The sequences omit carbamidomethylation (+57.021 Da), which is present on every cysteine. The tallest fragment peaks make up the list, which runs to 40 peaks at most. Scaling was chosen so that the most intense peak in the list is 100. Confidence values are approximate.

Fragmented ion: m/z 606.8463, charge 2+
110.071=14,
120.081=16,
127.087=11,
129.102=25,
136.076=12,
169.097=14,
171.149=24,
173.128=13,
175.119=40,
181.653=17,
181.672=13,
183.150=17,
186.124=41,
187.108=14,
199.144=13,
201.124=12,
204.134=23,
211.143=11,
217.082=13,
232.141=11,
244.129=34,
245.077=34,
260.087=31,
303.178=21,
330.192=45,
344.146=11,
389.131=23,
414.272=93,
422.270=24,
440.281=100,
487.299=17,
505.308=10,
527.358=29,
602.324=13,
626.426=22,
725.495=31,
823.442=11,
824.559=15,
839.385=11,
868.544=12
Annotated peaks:
| m/z | ion |
|---|---|
| 414.27 | y4 |
| 186.12 | y2-H2O |
| 725.50 | y7 |
| 260.09 | b3 |
| 527.36 | y5 |
| 129.10 | y1-H2O |
| 204.13 | y2 |
| 389.13 | b4 |
| 626.43 | y6 |
| 824.56 | y8 |
| 187.11 | y2-NH3 |
| 344.15 | internal-DEV |
Interpretation: SGDEVVVLPIGK (confidence 99%)
Modifications: none | Theoretical neutral mass: 1211.6762 Da | Precursor mass error: +1.6 ppm | Explained intensity: 38% | Bonds covered: 7 of 11 | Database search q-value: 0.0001 | Residues the ladder does not order: S1-D3, P9-I10, G11-K12

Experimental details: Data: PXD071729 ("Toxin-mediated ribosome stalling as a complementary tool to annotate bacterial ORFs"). The material is from Mycobacterium tuberculosis H37Rv. The digesting enzyme was trypsin. Which instrument? Orbitrap Eclipse.